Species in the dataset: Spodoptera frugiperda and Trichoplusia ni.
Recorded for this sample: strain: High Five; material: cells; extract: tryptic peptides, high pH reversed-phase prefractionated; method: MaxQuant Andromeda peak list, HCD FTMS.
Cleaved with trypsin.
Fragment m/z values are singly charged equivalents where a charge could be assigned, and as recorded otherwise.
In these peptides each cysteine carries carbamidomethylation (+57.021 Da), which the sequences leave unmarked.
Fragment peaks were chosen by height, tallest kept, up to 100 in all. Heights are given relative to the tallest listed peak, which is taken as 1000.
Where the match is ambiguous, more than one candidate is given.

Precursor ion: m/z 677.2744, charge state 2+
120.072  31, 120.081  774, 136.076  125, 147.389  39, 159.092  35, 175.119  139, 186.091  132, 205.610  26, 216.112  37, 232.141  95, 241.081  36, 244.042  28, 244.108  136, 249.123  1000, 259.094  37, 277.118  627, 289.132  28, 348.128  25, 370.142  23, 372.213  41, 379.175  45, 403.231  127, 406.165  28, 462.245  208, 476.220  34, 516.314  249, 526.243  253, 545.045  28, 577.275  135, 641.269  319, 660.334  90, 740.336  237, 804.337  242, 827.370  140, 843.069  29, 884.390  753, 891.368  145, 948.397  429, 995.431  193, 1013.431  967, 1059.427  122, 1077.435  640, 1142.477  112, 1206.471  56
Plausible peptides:
1. FEEGSYDFM[+15.9949]GR [99%]
Mods: oxidation on M9
Chemical formula: C59H80N14O21S
Calculated monoisotopic mass: 1352.5343 Da
Mass error: -0.1 ppm
Backbone bonds with an ion: 10 of 10
Protein: Uncharacterized protein LOC113496104 (LOC113496104, A0A7E5VRQ9)
Residues: 118-128
Taxon: Trichoplusia ni
Observed mass: 1352.534 Da
What each peak is: 120.081 (imm(F)), 136.076 (imm(Y)), 175.119 (y1), 232.141 (y2), 241.081 (int EE-H2O), 249.123 (a2), 259.094 (int EE), 277.118 (b2), 379.175 (y3), 406.165 (b3), 462.245 (y4-CH4SO), 526.243 (y4), 577.275 (y5-CH4SO), 641.269 (y5), 740.336 (y6-CH4SO), 804.337 (y6), 827.370 (y7-CH4SO), 884.390 (y8-CH4SO), 891.368 (y7), 948.397 (y8), 1013.431 (y9-CH4SO), 1059.427 (y9-H2O), 1077.435 (y9), 1142.477 (y10-CH4SO), 1206.471 (y10)